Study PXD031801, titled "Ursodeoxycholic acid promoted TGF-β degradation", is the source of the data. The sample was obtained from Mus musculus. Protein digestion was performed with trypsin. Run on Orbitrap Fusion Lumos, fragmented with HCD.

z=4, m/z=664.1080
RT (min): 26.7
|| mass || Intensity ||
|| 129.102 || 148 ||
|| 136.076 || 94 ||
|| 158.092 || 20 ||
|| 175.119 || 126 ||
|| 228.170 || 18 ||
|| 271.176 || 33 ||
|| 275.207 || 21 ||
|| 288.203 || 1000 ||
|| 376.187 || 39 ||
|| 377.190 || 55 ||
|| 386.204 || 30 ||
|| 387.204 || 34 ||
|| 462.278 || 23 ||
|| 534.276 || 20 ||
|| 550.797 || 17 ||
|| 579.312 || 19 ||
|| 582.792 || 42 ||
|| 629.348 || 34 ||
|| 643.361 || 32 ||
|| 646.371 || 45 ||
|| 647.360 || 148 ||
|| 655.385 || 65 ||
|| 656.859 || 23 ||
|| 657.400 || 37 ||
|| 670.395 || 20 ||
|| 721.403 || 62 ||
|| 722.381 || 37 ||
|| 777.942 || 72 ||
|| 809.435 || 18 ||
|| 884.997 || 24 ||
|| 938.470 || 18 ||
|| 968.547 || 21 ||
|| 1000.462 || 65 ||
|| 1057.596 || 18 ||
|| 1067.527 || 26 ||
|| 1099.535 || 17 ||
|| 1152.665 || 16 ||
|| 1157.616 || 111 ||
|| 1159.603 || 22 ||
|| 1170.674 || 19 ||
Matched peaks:
mz,ion
275.207,y2 +KK
646.371,y5 +EEL
1157.616,y10
579.312,y10++
643.361,y11++ +K
721.403,y13++ +GV
777.942,y14++ +L
884.997,y16++ +DV
809.435,y21+++
228.170,b2 +VK
722.381,b6
1000.462,b8 +YD
1099.535,b9 +V
129.102,y1-H2O
629.348,y5-NH3
136.076,immonium Y
Best candidate: VKETTYYDVLGVKPNATQEELKK
Confidence in the match: strong
Mods: none | Chemical formula: C119H193N29O39 | Bond coverage: 10 of 22 | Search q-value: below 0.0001 | Taxon: Mus musculus